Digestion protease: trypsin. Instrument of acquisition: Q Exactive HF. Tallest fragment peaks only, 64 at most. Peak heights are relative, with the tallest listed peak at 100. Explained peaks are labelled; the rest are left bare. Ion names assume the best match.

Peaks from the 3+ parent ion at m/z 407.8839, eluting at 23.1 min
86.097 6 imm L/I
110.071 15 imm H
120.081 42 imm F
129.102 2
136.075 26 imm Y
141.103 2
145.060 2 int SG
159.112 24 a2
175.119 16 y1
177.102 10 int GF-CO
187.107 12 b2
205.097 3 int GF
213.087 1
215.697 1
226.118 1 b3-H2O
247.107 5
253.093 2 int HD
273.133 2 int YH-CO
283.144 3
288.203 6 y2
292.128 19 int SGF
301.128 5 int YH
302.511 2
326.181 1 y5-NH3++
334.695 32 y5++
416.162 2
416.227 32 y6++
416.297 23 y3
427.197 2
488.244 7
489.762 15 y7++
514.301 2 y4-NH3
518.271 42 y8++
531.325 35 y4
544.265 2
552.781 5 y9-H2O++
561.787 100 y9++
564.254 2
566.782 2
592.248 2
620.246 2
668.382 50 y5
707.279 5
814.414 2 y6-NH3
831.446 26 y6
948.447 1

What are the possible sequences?
VSGFYHDKLR
Assignment confidence: 0.99

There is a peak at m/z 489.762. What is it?
It is y7++ at m/z 489.762: the last 7 residues (FYHDKLR), charge 2+.

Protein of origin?
Apolipophorins (100120378, A0A7M7G5E8), residues 2928 to 2937.

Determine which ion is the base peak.
The ion y9++ accounts for m/z 561.787: the last 9 residues (SGFYHDKLR), charge 2+.

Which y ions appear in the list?
y1, y2, y3, y4, y5, y6, y7, y8 and y9.